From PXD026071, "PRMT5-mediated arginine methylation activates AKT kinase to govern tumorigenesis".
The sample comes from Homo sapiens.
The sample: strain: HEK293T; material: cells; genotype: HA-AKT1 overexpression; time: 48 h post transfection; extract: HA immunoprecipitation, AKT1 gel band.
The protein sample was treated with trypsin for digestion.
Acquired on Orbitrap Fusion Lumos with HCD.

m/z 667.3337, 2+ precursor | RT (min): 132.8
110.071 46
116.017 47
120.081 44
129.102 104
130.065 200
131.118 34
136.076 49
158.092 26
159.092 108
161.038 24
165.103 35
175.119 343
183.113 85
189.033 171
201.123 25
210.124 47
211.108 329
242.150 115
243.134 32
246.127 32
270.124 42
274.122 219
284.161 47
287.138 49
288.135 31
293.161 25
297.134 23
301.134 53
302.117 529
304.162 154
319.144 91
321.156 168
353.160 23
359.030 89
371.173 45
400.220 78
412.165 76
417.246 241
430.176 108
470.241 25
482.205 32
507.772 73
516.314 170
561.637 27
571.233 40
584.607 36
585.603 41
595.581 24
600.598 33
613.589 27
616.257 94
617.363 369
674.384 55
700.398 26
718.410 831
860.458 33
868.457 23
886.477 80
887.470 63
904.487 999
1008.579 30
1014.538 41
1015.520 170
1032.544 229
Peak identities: 175.12: y1 +R; 304.16: y2 +E; 417.25: y3 +I; 516.31: y4 +V; 617.36: y5 +T; 718.41: y6 +T; 904.49: y7 +W; 1032.54: y8 +Q; 189.03: b1 +[Formyl]-C[Carbamidomethyl]; 302.12: b2 +L; 430.18: b3 +Q; 616.26: b4 +W; 158.09: y1-NH3; 287.14: y2-NH3; 400.22: y3-NH3; 700.40: y6-H2O; 886.48: y7-H2O; 887.47: y7-NH3; 1014.54: y8-H2O; 1015.52: y8-NH3; 507.77: y8-H2O^2+; 412.17: b3-H2O; 161.04: a1; 274.12: a2; 183.11: TV-H2O internal; 201.12: TV internal; 242.15: LQ internal; 243.13: IE internal; 270.12: WT-H2O internal; 288.14: WT internal; 159.09: imm. W
Putative IDs:
  [Formyl]-C[Carbamidomethyl]LQWTTVIER [0.90]
Mods: formylation on the N-terminus and carbamidomethylation on C1
Calculated mass: 1332.6496 Da
Mass error: +2.4 ppm
Intensity explained: 74%
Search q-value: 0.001
Residues whose order the peaks leave open: none